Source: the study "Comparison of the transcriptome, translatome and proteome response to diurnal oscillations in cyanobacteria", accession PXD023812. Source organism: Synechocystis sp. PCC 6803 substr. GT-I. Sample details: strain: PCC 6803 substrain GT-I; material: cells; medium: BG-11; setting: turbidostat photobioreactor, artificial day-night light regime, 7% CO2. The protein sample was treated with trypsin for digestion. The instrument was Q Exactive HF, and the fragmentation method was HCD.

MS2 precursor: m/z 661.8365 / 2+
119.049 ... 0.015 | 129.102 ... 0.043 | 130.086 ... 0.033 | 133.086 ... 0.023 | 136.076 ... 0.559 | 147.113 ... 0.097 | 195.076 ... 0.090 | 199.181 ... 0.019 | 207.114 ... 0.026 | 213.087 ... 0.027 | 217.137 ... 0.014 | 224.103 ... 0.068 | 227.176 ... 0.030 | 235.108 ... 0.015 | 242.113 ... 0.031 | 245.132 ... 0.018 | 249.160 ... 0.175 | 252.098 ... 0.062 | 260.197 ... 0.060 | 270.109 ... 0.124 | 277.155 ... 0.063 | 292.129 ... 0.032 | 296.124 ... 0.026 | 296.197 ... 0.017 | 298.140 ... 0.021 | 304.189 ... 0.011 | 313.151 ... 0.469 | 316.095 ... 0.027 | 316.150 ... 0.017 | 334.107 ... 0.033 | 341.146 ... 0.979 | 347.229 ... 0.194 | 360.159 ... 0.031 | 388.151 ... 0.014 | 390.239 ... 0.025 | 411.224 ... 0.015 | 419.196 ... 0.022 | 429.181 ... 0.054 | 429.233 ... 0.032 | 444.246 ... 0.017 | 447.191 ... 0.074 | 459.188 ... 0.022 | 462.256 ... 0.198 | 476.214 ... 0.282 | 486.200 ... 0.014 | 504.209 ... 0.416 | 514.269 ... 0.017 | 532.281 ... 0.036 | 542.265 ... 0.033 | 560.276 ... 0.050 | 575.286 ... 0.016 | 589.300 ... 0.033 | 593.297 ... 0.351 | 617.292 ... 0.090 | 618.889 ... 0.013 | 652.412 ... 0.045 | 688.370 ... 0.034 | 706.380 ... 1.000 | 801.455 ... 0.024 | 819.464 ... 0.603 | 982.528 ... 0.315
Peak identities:
129.102 y1-H2O
130.086 y1-NH3
136.076 imm. Y
147.113 y1
195.076 b2-H2O
199.181 internal IL-CO
207.114 internal AY-CO
213.087 b2
217.137 internal LM-CO
227.176 internal IL
235.108 internal AY
242.113 a3
245.132 internal LM
249.160 internal YI-CO
252.098 b3-H2O
260.197 y2
270.109 b3
277.155 internal YI
292.129 internal GAY
298.140 internal DSL-H2O
313.151 a4
316.095 internal MDS-H2O
316.150 internal DSL
334.107 internal MDS
341.146 b4
347.229 y3
360.159 internal LMD
390.239 internal YIL
444.246 y4-H2O
447.191 internal LMDS
462.256 y4
476.214 a5
486.200 b5-H2O
504.209 b5
575.286 y5-H2O
589.300 a6
593.297 y5
617.292 b6
688.370 y6-H2O
706.380 y6
801.455 y7-H2O
819.464 y7
982.528 y8
First choice: (pyro)-QTGAYILMDSLK (99%)
PTMs: cyclisation to pyroglutamate on the N-terminus | Calculated monoisotopic mass: 1321.6588 Da | Error: -0.3 ppm | Backbone bonds with an ion: 10 of 11 | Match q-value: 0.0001 | Protein match: Acetolactate synthase (ilvG, P73913) | Residues: 21-32 | Neutral mass: 1321.658 Da